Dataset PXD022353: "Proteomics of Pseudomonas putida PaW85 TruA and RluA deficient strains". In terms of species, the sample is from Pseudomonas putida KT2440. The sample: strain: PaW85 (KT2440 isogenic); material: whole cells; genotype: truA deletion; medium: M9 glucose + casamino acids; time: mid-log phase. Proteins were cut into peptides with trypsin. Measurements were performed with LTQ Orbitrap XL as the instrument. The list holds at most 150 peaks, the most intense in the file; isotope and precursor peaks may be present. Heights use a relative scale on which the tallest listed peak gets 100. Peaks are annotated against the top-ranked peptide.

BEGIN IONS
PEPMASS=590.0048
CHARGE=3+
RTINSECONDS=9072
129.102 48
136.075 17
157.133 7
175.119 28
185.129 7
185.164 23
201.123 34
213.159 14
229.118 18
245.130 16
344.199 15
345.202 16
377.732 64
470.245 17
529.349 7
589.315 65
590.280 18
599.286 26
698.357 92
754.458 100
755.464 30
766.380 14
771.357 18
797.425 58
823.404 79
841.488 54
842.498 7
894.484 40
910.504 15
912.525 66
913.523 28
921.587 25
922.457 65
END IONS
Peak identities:
m/z 175.12: y1
m/z 529.35: y4
m/z 754.46: y6
m/z 377.73: y6(2+)
m/z 841.49: y7
m/z 912.53: y8
m/z 229.12: b2
m/z 201.12: a2
m/z 755.46: y6 iso1
m/z 842.50: y7 iso1
m/z 913.52: y8 iso1
Call: EVIVSSGAIASPQLLQR
Confidence in the match: fairly confident, 90%
Elemental formula: C77H134N22O25; Calculated monoisotopic mass: 1766.9890 Da; Precursor error: +2.0 ppm; Explained intensity: 39%; Cleavages seen: 6 of 16; Protein match: Oxygen-dependent choline dehydrogenase (betA, Q88CW6); Protein's organism: Pseudomonas putida; Order taken from the database: E1-V2, I3-I9, P12-Q13, L14-Q16